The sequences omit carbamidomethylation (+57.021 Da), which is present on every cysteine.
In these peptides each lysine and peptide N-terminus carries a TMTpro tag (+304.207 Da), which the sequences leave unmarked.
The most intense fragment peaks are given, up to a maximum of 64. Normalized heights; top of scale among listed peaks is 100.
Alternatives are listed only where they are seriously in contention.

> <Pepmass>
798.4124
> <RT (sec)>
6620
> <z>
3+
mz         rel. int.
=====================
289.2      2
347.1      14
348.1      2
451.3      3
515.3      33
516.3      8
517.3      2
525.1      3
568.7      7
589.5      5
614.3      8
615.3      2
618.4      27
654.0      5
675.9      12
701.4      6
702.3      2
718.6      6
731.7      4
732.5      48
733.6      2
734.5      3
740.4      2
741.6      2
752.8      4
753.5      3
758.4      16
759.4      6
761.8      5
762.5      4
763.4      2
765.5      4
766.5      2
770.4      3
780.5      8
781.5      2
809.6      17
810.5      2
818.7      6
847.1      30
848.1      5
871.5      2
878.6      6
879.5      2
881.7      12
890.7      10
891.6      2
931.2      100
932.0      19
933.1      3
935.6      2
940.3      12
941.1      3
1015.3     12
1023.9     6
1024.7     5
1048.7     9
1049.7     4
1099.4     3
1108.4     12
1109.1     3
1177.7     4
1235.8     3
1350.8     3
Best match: FVDVLGLEEESLGSVPAPAC 99%
Modified residues: only the fixed ones
Monoisotopic mass: 2392.2157 Da
Mass error: -0.1 ppm
Explained intensity: 62%
Bonds covered: 13 of 19
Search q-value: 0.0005
Neutral mass: 2392.215 Da
Specificity: one end was not made by the enzyme
Residues whose order the peaks leave open: F1-V4, P16-A17, P18-A19
Peak assignments: 347.1 y3, 515.3 y5, 614.3 y6, 701.4 y7, 758.4 y8, 871.5 y9, 765.5 b4, 878.6 b5, 935.6 b6, 1048.7 b7, 1177.7 b8, 718.6 b10 2+, 818.7 b12 2+, 847.1 b13 2+, 890.7 b14 2+, 940.3 b15 2+, 1108.4 b19 2+, 809.6 b12-H2O 2+, 881.7 b14-H2O 2+, 931.2 b15-H2O 2+, 1015.3 b17-H2O 2+, 516.3 y5 13C, 615.3 y6 13C, 702.3 y7 13C, 759.4 y8 13C, 766.5 b4 13C, 879.5 b5 13C, 1049.7 b7 13C

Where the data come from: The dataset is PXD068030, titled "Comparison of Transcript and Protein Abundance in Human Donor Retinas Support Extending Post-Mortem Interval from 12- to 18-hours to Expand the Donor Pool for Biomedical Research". The sample is from Homo sapiens. Conditions of this sample: material: retina (macular punch inferior to fovea); mixed in multiplex: post-mortem interval 12 h and 18 h, 7 donors; fraction: high pH fraction 22% acetonitrile. Digested with trypsin. Fragmentation was carried out by CID, with Orbitrap Eclipse as the instrument. Low-resolution MS/MS; allow 0.5 m/z on fragment masses.